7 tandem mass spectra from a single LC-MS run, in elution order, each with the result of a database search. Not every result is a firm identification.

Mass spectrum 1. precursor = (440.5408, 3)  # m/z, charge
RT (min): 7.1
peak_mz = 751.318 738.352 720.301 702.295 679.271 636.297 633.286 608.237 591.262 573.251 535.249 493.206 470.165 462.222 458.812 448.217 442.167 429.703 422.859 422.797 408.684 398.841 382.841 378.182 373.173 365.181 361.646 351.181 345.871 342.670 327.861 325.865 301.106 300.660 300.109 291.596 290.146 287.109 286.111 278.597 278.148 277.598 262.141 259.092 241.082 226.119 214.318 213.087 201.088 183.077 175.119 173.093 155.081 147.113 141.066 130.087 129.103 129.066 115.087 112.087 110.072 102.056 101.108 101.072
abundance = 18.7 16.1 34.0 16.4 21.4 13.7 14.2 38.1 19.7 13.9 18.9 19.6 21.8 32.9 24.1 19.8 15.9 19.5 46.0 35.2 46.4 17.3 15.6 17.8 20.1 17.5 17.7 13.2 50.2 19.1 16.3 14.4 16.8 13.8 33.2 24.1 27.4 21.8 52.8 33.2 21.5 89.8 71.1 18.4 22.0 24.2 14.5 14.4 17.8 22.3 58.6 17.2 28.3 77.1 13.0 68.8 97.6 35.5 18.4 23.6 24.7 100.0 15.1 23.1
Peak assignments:
101.11	imm. K
102.06	imm. E
112.09	imm. R-17
129.10	y1-18
130.09	y1-17
147.11	y1
262.14	y2
300.66	b4^2+
365.18	b5^2+
373.17	y3-18
429.70	b6^2+
462.22	y4
573.25	y5-18
591.26	y5
702.30	y6-18
720.30	y6
Possible identities: {"(cam)-RKEEEEAEDK": 0.30, "RK(cam)EEEEAEDK": 0.30, "another sequence or form": 0.40}
Too few site-determining ions to place the modification firmly.

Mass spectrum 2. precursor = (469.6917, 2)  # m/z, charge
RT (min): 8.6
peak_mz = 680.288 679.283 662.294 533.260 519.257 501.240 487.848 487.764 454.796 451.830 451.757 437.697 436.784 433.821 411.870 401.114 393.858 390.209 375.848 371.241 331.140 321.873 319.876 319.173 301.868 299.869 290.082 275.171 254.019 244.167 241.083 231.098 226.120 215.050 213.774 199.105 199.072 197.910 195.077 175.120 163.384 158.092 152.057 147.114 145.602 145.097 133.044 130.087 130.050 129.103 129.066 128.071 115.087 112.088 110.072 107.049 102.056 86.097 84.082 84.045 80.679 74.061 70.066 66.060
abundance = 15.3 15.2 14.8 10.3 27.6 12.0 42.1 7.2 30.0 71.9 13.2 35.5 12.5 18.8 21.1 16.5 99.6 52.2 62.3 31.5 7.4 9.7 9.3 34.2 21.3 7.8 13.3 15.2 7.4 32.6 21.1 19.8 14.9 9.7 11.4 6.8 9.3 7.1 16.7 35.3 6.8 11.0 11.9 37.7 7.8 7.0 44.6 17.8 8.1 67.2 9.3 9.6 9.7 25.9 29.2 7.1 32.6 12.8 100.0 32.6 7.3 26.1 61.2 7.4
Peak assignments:
84.05	imm. E-18
102.06	a1
112.09	imm. R-17
133.04	imm. C(cam)
158.09	y1-17
175.12	y1
231.10	a2
241.08	b2-18
319.17	y3
331.14	y6-18^2+
390.21	y4
401.11	b3-18
501.24	y5-18
519.26	y5
679.28	y6
680.29	y6 isotope
Possible identities: {"EEC(cam)EAGSR isolated at M+1": 0.99}
Modified residues: carbamidomethylation on C3
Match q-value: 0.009
Protein match: Caspase recruitment domain-containing protein 9 (CARD9, Q9H257)
Protein's organism: Homo sapiens

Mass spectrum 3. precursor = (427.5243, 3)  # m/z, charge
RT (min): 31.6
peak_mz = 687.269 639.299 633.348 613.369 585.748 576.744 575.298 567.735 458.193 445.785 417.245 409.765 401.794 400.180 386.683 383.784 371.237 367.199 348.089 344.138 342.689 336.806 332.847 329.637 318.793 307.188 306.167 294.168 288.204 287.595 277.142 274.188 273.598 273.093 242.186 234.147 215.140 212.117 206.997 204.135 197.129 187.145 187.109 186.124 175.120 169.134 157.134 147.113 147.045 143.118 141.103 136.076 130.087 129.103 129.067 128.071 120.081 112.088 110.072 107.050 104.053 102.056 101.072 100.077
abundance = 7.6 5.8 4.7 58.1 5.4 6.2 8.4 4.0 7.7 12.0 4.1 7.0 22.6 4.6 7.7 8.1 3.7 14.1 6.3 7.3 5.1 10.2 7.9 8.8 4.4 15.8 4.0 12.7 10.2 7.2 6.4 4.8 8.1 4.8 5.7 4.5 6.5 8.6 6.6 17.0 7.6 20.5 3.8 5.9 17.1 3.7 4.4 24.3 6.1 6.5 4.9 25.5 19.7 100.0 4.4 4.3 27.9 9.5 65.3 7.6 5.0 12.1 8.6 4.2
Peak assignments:
110.07	imm. H
112.09	imm. R-17
129.10	y1-18
130.09	y1-17
136.08	imm. Y
147.11	y1
186.12	y2-18
187.11	y2-17
204.14	y2
277.14	b2-17
294.17	b2
367.20	y3
400.18	b6^2+
567.74	b9^2+
Possible identities: {"HRPELIDYGK + an iron(III) ion in place of three protons (+52.911 Da) (site open)": 0.90}
Protein match: Alpha-actinin-1 (ACTN1, P12814)
Protein's organism: Homo sapiens

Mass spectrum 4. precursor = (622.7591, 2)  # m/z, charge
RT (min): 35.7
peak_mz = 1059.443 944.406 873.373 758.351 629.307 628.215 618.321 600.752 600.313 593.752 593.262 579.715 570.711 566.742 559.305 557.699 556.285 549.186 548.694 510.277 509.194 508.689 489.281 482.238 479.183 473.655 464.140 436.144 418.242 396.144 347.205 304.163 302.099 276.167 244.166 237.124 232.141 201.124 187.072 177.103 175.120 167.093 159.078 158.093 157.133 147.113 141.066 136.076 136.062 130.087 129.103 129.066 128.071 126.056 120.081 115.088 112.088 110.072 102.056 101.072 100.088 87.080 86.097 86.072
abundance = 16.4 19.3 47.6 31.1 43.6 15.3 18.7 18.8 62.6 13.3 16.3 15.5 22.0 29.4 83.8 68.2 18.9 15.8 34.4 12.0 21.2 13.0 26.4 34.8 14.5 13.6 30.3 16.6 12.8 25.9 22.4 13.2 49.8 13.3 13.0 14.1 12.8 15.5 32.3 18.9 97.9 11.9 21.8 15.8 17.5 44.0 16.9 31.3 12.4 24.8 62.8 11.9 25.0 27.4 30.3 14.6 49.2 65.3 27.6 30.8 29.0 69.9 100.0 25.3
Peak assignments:
86.10	imm. L/I
102.06	imm. E
112.09	imm. R-17
136.08	imm. Y
157.13	a2
158.09	y1-17
175.12	y1
276.17	y2
347.21	y3
418.24	y4
436.14	a4
464.14	b4
473.66	y8-17^2+
489.28	y5
557.70	y10-17^2+
600.31	y6-18
618.32	y6
Possible identities: {"LAPEYEAAATR with an iron(III) ion in place of three protons (+52.911 Da); the site is not settled": 0.90}
Protein match: Protein disulfide-isomerase A3 (PDIA3, P30101)
Protein's organism: Homo sapiens

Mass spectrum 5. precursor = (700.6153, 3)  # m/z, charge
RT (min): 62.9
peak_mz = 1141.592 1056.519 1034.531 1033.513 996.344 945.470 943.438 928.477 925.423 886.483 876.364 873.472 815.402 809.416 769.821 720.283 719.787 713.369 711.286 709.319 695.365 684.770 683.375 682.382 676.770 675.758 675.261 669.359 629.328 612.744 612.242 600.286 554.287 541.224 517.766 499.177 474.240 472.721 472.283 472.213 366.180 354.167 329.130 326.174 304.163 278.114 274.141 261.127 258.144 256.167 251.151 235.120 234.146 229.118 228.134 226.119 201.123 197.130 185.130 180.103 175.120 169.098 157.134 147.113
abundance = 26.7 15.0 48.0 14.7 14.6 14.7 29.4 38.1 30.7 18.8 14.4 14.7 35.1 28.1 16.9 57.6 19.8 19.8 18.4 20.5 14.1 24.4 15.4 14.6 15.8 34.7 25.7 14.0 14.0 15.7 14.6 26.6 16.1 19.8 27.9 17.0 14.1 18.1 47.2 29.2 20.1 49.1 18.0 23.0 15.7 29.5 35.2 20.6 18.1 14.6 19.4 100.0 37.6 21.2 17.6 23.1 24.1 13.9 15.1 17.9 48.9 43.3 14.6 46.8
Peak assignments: nothing assigned
Possible identities: no peptide assigned

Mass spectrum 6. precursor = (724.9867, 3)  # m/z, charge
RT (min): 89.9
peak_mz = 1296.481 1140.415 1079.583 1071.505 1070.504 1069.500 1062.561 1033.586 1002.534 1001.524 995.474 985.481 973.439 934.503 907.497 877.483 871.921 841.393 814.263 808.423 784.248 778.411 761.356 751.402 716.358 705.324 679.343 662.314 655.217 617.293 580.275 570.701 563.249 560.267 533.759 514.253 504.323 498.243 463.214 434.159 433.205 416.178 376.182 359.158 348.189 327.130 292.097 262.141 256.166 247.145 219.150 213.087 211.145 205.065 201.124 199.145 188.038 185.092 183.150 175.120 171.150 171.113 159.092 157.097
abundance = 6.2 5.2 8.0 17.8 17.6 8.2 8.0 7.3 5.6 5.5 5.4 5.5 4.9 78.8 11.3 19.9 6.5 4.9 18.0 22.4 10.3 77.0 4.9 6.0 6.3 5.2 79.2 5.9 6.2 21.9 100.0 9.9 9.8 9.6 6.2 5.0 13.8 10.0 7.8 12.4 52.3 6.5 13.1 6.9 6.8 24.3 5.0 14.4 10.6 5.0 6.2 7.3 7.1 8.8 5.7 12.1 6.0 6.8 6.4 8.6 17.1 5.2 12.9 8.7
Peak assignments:
157.10	internal VG
171.15	internal VV-28
185.09	internal PD-28
199.15	internal VV
201.12	internal SL
205.07	b2
213.09	internal PD
219.15	internal VF-28
247.15	internal VF
256.17	internal VGV
262.14	y2
292.10	b3
327.13	internal PDN
359.16	y3-17
376.18	y3
416.18	y4-17
433.21	y4
563.25	y5-17
580.28	y5
662.31	y6-17
679.34	y6
778.41	y7
814.26	b7
877.48	y8
934.50	y9
1296.48	b12
Possible identities: {"GM(ox)SLNLEPDNVGVVVFGNDK + an iron(III) ion in place of three protons (+52.911 Da) (site open)": 0.90}
Protein match: ATP synthase F(1) complex subunit alpha, mitochondrial (ATP5F1A, P25705)
Protein's organism: Homo sapiens

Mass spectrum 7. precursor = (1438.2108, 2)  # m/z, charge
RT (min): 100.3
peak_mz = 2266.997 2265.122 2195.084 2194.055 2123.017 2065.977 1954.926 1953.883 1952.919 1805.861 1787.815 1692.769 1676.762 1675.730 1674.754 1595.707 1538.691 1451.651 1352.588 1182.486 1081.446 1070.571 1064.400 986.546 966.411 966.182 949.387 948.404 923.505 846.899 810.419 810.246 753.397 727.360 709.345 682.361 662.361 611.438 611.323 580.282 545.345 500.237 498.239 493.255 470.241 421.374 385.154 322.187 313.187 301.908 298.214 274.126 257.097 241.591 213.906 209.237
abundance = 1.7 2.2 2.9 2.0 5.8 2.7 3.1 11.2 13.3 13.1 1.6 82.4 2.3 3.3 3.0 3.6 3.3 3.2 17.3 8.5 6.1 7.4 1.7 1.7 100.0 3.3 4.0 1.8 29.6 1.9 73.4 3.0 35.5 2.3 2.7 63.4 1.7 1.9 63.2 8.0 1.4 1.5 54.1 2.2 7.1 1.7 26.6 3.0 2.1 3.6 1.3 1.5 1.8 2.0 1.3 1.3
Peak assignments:
257.10	b2
298.21	internal ILA
313.19	internal LAAG
322.19	y2
385.15	b3
470.24	a4
493.26	y4
498.24	b4
580.28	y5
611.32	b5
682.36	b6
753.40	b7
810.42	b8
846.90	y16^2+
923.51	b9
948.40	y8-18
949.39	y8-17
966.41	y8
1064.40	y9-17
1070.57	b10
1081.45	y9
1182.49	y10
1352.59	y12
1451.65	y13
1538.69	y14
1595.71	y15
1674.75	y16-18
1675.73	y16-17
1692.77	y16
1787.82	y17-18
1805.86	y17
1952.92	y18
2065.98	y19
2123.02	y20
2194.06	y21
2265.12	y22
Possible identities: {"C(pyrocam)LQILAAGLFLPGSVGITDPC(cam)ESGNFR": 0.75, "another sequence or form": 0.25}

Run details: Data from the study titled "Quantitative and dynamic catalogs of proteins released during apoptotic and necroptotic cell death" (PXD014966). The sample was obtained from Homo sapiens. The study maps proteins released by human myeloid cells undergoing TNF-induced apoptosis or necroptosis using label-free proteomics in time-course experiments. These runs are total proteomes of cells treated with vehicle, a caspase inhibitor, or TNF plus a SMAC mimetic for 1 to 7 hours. Urea denaturation and sonication, DTT reduction, iodoacetamide alkylation, LysC/trypsin overnight digestion, C18 StageTip cleanup; label-free LC-MS/MS on Orbitrap instruments. The protease here was trypsin. Which fragmentation method? HCD.